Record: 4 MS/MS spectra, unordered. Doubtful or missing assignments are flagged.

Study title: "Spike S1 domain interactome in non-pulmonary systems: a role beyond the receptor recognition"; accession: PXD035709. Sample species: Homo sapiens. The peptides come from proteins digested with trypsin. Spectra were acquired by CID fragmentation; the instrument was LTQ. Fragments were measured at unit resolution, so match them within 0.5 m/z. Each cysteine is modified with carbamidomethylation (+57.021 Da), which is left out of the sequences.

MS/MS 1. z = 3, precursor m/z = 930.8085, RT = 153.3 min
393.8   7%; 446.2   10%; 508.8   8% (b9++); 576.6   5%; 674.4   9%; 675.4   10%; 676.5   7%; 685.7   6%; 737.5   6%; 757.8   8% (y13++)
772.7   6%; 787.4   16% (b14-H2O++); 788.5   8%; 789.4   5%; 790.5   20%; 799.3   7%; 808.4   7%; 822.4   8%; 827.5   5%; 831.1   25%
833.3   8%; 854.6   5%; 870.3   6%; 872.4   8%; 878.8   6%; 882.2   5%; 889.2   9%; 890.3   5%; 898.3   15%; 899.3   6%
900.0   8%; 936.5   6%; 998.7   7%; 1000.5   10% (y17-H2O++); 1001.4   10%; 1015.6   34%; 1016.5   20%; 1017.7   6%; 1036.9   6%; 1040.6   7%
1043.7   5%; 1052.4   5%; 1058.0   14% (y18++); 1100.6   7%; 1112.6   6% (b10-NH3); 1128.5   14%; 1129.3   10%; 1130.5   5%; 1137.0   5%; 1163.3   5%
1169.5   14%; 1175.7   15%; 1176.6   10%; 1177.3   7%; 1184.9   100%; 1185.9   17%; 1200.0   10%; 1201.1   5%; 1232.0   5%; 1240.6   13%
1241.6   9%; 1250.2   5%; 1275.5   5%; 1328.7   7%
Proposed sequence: TQTPFTPENLFLAMLSVVHCNSRK, probability 90%
Precursor error: +1.6 ppm
Matched intensity: 9%
Protein match: Periphilin-1 (PPHLN1, Q8NEY8)
Position in protein: 427-450
Protein's organism: Homo sapiens

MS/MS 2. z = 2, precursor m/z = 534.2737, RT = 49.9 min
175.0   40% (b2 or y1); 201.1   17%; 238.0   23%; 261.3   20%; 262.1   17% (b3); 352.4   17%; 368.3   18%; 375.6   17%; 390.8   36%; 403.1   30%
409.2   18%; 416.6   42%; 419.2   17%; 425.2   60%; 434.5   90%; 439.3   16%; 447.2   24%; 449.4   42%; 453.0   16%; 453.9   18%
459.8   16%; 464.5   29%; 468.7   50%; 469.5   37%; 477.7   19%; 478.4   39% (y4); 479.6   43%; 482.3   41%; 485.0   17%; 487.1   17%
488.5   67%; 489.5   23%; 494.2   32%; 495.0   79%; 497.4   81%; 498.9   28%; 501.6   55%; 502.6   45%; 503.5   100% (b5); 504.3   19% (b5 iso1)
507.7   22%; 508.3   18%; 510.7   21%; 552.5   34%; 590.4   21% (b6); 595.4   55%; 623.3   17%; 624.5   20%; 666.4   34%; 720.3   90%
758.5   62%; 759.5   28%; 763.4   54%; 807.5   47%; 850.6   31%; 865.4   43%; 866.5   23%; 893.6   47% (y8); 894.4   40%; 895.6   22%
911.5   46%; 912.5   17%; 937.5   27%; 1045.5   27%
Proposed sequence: SSSLKSSSER, probability 90%
Precursor error: +6.9 ppm
Matched intensity: 12%
Protein match: Sorbin and SH3 domain-containing protein 1 (SORBS1, Q9BX66)
Position in protein: 504-513
Protein's organism: Homo sapiens

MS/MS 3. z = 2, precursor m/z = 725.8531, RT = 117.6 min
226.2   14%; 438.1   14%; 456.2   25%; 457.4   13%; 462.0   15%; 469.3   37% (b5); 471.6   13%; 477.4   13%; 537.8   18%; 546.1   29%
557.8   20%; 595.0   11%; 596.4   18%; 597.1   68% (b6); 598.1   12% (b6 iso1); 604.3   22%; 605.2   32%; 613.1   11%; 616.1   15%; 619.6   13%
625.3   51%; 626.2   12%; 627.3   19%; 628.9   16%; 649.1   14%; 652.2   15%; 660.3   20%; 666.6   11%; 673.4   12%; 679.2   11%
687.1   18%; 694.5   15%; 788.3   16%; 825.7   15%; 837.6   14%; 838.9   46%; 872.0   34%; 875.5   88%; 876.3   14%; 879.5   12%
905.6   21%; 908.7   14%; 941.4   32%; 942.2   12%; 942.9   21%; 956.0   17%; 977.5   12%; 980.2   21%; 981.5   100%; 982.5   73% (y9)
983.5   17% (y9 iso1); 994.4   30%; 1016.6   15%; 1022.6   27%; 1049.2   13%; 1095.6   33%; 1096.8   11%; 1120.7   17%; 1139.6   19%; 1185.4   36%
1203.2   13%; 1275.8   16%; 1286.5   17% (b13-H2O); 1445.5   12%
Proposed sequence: [Gln->pyro-Glu]-QSVGNKSMSFPTGK, probability 55% / ELWFSDDPNVTK, probability 20% / another sequence or form, probability 25%

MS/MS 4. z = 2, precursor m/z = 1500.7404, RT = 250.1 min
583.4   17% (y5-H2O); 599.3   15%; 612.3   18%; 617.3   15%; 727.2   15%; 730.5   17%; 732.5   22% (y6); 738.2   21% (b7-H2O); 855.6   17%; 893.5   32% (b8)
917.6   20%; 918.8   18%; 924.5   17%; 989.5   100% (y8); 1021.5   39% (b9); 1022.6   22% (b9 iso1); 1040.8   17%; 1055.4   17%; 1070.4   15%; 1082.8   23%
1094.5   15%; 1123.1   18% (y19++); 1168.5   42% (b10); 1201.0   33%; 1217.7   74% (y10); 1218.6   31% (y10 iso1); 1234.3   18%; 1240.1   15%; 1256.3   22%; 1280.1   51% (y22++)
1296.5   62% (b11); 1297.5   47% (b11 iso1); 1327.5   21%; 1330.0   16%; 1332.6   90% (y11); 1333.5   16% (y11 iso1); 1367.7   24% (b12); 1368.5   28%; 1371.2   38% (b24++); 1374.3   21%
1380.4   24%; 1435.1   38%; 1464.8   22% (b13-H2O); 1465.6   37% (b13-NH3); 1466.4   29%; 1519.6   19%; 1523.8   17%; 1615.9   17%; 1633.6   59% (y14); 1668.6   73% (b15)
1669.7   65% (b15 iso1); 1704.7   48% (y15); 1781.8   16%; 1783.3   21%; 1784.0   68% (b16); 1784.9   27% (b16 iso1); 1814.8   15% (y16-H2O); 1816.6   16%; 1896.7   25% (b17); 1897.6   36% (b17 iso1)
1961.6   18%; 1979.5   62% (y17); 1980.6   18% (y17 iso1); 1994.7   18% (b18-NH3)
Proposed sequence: LEEASLLHQFQADADDIDAWMLDILK, probability 99%
Precursor error: +2.5 ppm
Matched intensity: 68%
Protein match: Spectrin beta chain, non-erythrocytic 1 (SPTBN1, Q01082)
Position in protein: 740-765
Protein's organism: Homo sapiens